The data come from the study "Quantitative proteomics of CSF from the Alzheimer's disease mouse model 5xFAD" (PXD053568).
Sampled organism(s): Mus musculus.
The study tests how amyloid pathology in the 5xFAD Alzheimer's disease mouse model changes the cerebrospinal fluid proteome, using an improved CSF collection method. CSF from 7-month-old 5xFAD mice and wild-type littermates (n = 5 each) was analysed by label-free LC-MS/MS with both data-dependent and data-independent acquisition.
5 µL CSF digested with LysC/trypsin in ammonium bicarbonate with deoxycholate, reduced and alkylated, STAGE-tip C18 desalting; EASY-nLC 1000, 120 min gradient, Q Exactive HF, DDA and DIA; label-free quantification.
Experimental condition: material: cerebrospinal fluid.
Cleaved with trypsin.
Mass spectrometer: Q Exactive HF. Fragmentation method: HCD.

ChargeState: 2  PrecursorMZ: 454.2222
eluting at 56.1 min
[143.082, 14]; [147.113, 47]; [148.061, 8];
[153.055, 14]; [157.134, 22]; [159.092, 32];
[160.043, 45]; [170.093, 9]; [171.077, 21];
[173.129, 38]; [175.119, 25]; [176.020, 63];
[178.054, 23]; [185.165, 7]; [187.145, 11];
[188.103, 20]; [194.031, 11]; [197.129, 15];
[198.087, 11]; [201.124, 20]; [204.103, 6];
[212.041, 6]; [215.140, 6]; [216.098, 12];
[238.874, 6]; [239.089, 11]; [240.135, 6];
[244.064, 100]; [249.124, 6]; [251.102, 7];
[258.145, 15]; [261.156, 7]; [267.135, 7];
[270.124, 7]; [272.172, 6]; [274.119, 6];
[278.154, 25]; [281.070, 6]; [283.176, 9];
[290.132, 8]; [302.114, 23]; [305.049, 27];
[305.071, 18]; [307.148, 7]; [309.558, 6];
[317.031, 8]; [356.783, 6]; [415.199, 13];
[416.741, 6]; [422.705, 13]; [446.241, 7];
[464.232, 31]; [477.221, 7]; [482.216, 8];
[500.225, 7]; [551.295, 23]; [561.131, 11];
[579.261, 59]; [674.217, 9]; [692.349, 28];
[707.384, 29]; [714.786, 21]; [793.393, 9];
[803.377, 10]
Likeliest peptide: NTIDWMK - very strong
Mods: none; Precursor mass error: +3.2 ppm; Bonds covered: 6 of 6; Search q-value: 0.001; Organism: Mus musculus; Observed mass: 906.430 Da
Fragment matches:
[143.082, 14] <none>; [147.113, 47] <y1>; [148.061, 8] <none>;
[153.055, 14] <none>; [157.134, 22] <none>; [159.092, 32] <W immonium>;
[160.043, 45] <none>; [170.093, 9] <none>; [171.077, 21] <none>;
[173.129, 38] <none>; [175.119, 25] <none>; [176.020, 63] <none>;
[178.054, 23] <none>; [185.165, 7] <none>; [187.145, 11] <none>;
[188.103, 20] <a2>; [194.031, 11] <none>; [197.129, 15] <none>;
[198.087, 11] <b2-H2O>; [201.124, 20] <none>; [204.103, 6] <none>;
[212.041, 6] <none>; [215.140, 6] <none>; [216.098, 12] <b2>;
[238.874, 6] <none>; [239.089, 11] <none>; [240.135, 6] <none>;
[244.064, 100] <none>; [249.124, 6] <none>; [251.102, 7] <none>;
[258.145, 15] <none>; [261.156, 7] <none>; [267.135, 7] <none>;
[270.124, 7] <none>; [272.172, 6] <none>; [274.119, 6] <none>;
[278.154, 25] <y2>; [281.070, 6] <none>; [283.176, 9] <none>;
[290.132, 8] <y4 2+>; [302.114, 23] <none>; [305.049, 27] <none>;
[305.071, 18] <none>; [307.148, 7] <none>; [309.558, 6] <none>;
[317.031, 8] <none>; [356.783, 6] <none>; [415.199, 13] <internal IDW>;
[416.741, 6] <none>; [422.705, 13] <none>; [446.241, 7] <none>;
[464.232, 31] <y3>; [477.221, 7] <none>; [482.216, 8] <none>;
[500.225, 7] <none>; [551.295, 23] <none>; [561.131, 11] <none>;
[579.261, 59] <y4>; [674.217, 9] <none>; [692.349, 28] <y5>;
[707.384, 29] <none>; [714.786, 21] <none>; [793.393, 9] <y6>;
[803.377, 10] <none>